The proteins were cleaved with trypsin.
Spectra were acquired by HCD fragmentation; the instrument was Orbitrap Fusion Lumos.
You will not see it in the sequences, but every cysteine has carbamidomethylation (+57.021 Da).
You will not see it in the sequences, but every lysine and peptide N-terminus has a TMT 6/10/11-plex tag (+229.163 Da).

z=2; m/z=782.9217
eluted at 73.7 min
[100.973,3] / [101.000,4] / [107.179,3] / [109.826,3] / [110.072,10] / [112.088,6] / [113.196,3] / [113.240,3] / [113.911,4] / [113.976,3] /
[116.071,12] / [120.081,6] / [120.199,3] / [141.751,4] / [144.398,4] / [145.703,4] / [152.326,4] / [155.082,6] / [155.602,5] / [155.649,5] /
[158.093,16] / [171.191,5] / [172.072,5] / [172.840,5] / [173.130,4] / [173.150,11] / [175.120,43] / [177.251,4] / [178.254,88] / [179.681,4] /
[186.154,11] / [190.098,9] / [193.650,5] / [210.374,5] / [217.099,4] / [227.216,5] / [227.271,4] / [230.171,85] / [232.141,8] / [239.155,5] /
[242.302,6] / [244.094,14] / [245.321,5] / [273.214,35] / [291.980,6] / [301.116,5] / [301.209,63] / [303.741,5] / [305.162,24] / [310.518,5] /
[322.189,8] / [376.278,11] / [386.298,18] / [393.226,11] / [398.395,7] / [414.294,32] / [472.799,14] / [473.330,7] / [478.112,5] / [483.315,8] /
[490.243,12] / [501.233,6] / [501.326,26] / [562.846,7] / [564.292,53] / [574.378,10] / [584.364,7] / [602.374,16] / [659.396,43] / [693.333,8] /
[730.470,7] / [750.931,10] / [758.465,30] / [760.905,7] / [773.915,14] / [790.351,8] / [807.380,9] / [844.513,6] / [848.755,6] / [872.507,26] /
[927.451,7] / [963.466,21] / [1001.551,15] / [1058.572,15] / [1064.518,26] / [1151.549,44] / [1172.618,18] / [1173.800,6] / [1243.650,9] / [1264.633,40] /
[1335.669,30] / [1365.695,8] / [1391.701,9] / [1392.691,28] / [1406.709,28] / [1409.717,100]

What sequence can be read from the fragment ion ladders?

The precursor ion (m/z 782.9217, charge 2+) has a neutral mass of 1563.829 Da.

y ladder as read from the C-terminus, with water plus a proton (19.018) as the base:
y1 175.120: +156.102 = R
y2 322.189: +147.069 = F
y3 393.226: +71.037 = A
y5 564.292: +171.066 = a gap, perhaps G + N
y6 693.333: +129.041 = E
y7 807.380: +114.047 = N
y(n) 963.466: +156.086 = a gap, perhaps R, or G + V
y(n) 1064.518: +101.052 = T
y(n) 1151.549: +87.031 = S
y(n) 1264.633: +113.084 = L/I
MH+ minus the last y ion: 300.20 = A with the terminal +229.16

For the b series, read from the N-terminus and start from a proton (1.007):
b1 301.209: +300.202 = A with the terminal +229.16
b2 414.294: +113.085 = L/I
b3 501.326: +87.032 = S
b4 602.374: +101.048 = T
b5 659.396: +57.022 = G
b6 758.465: +99.069 = V
b7 872.507: +114.042 = N
b8 1001.551: +129.044 = E
b9 1058.572: +57.021 = G
b10 1172.618: +114.046 = N
b11 1243.650: +71.032 = A
Delta mass, final b ion to full peptide (MH+ minus water): 303.18 = a gap, perhaps F + R

ALSTGVNEGNAFR matches; calculated mass 1563.821 Da. Note that the steps do not separate L from I.

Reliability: secure
Marked peaks: imm R-NH3 112.088, imm F 120.081, y1-NH3 158.093, int(GN) 172.072, y1 175.120, intact tag 230.171, int(NE) 244.094, a1 273.214, int(NEG) 301.116, b1 301.209, y2-NH3 305.162, y2 322.189, a2 386.298, y3 393.226, b2 414.294, a3 473.330, b3-H2O 483.315, y4-NH3 490.243, b3 501.326, y5 564.292, a4 574.378, b4-H2O 584.364, b4 602.374, b5 659.396, y6 693.333, a6 730.470, b6 758.465, prec-H2O^2+ 773.915, y7-NH3 790.351, y7 807.380, a7 844.513, b7 872.507, y9 963.466, b8 1001.551, b9 1058.572, y10 1064.518, y11 1151.549, b10 1172.618, b11 1243.650, y12 1264.633